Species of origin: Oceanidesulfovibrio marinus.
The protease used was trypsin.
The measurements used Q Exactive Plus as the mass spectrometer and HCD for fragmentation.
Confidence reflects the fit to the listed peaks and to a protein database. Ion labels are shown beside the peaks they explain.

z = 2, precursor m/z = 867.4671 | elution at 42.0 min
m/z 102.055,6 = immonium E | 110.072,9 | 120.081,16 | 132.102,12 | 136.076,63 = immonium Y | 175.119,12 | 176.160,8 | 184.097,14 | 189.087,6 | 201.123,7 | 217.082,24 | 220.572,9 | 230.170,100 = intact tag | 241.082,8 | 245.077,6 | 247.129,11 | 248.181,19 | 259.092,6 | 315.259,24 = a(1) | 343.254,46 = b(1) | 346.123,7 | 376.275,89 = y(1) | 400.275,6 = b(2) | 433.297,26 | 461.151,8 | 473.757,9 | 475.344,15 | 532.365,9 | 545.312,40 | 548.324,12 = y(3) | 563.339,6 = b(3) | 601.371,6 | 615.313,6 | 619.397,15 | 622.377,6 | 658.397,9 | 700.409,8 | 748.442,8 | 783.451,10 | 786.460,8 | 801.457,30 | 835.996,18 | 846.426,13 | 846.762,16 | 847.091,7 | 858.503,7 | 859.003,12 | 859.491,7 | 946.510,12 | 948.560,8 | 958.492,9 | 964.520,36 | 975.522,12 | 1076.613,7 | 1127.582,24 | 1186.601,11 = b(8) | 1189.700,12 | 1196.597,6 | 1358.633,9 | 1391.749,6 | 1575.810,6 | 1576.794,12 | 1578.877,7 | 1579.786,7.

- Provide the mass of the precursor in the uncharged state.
  1732.920 Da, the result of (m/z minus 1.00728) times 2.

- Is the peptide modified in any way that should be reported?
  Yes, the peptide carries a TMT 6/10/11-plex tag on the N-terminus and a TMT 6/10/11-plex tag on K11.

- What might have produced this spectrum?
  [TMT6plex]-IGYSYEMLGDK[TMT6plex], very strong, 99%